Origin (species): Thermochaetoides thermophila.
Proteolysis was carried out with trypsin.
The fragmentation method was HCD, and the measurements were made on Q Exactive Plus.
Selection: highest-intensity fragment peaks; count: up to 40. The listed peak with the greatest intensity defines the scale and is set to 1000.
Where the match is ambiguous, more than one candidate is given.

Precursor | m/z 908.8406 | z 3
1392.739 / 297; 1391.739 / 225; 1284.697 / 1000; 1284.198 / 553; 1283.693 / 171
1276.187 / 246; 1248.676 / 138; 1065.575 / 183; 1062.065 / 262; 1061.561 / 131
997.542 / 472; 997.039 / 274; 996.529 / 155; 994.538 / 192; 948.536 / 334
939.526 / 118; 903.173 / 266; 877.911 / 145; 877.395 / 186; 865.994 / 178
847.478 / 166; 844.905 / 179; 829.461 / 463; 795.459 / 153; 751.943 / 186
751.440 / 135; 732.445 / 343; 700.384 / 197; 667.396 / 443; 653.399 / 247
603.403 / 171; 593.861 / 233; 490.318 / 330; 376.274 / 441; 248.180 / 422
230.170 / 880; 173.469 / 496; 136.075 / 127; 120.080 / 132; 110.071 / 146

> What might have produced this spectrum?
(+42.01)-SLK(+229.16)NDK(+229.16)FPASAAFDEINK(+229.16)
Certainty: 0.99
Other candidates: none

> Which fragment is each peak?
120.080 [Imm-F]; 230.170 [whole tag]; 376.274 [y(1)]; 490.318 [y(2)]; 593.861 [b(6)++]; 603.403 [y(3)]; 667.396 [b(7)++]; 732.445 [y(4)]; 751.440 [b(9)++]; 751.943 [b(9)++ 13C]; 829.461 [b(5)]; 847.478 [y(5)]; 865.994 [b(12)++]; 903.173 [p-NH3+++]; 939.526 [b(13)++]; 948.536 [y(13)++]; 994.538 [y(6)]; 997.039 [b(14)++]; 997.542 [y(14)-NH3++]; 1061.561 [b(15)++]; 1062.065 [b(15)++ 13C]; 1065.575 [y(7)]; 1391.739 [y(11)]; 1392.739 [y(11) 13C]

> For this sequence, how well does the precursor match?
A theoretical m/z of 908.8440 puts the error at -3.8 ppm.

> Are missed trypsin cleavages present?
2, namely after K3 and K6.

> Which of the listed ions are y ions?
y1, y2, y3, y4, y5, y6, y7, y11 and y13.

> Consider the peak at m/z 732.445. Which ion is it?
The ion at m/z 732.445 is y(4), corresponding to the last 4 residues (EINK), charge 1+.